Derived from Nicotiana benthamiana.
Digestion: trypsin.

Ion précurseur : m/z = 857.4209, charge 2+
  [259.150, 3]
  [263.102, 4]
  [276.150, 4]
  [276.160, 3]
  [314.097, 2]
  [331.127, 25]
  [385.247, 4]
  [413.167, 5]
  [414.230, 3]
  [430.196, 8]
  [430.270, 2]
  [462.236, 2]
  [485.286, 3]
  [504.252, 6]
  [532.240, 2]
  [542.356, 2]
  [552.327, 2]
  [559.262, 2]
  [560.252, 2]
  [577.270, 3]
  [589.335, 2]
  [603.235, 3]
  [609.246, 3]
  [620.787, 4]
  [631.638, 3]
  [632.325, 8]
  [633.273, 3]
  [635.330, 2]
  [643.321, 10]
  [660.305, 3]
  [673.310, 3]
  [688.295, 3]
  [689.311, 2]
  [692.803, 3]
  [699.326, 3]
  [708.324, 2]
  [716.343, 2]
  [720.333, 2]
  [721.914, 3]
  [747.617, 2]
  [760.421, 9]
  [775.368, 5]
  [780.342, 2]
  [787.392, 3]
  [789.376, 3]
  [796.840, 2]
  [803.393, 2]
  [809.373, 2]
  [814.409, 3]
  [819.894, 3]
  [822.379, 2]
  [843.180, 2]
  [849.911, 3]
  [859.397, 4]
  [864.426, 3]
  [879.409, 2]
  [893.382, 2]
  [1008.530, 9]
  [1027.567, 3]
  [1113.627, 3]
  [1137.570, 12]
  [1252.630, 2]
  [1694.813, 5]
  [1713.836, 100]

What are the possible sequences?
SNEVFETFKQDIEK
Assignment confidence: 0.99

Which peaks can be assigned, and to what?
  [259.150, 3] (?)
  [263.102, 4] (?)
  [276.150, 4] (?)
  [276.160, 3] (y2)
  [314.097, 2] (b3-NH3)
  [331.127, 25] (b3)
  [385.247, 4] (?)
  [413.167, 5] (b4-NH3)
  [414.230, 3] (?)
  [430.196, 8] (b4)
  [430.270, 2] (?)
  [462.236, 2] (?)
  [485.286, 3] (?)
  [504.252, 6] (?)
  [532.240, 2] (?)
  [542.356, 2] (?)
  [552.327, 2] (?)
  [559.262, 2] (b5-H2O)
  [560.252, 2] (?)
  [577.270, 3] (b5)
  [589.335, 2] (?)
  [603.235, 3] (?)
  [609.246, 3] (?)
  [620.787, 4] (?)
  [631.638, 3] (?)
  [632.325, 8] (y5)
  [633.273, 3] (?)
  [635.330, 2] (?)
  [643.321, 10] (?)
  [660.305, 3] (?)
  [673.310, 3] (?)
  [688.295, 3] (b6-H2O)
  [689.311, 2] (?)
  [692.803, 3] (?)
  [699.326, 3] (?)
  [708.324, 2] (?)
  [716.343, 2] (?)
  [720.333, 2] (?)
  [721.914, 3] (?)
  [747.617, 2] (?)
  [760.421, 9] (y6)
  [775.368, 5] (b13-H2O++)
  [780.342, 2] (?)
  [787.392, 3] (?)
  [789.376, 3] (?)
  [796.840, 2] (?)
  [803.393, 2] (?)
  [809.373, 2] (?)
  [814.409, 3] (?)
  [819.894, 3] (?)
  [822.379, 2] (?)
  [843.180, 2] (?)
  [849.911, 3] (?)
  [859.397, 4] (?)
  [864.426, 3] (?)
  [879.409, 2] (?)
  [893.382, 2] (?)
  [1008.530, 9] (y8)
  [1027.567, 3] (?)
  [1113.627, 3] (?)
  [1137.570, 12] (y9)
  [1252.630, 2] (?)
  [1694.813, 5] (?)
  [1713.836, 100] (prec)

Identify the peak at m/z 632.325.
You are looking at y5 at m/z 632.325, which corresponds to the last 5 residues (QDIEK), charge 1+.

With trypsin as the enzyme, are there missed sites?
The chain stayed uncut after K9, which makes 1.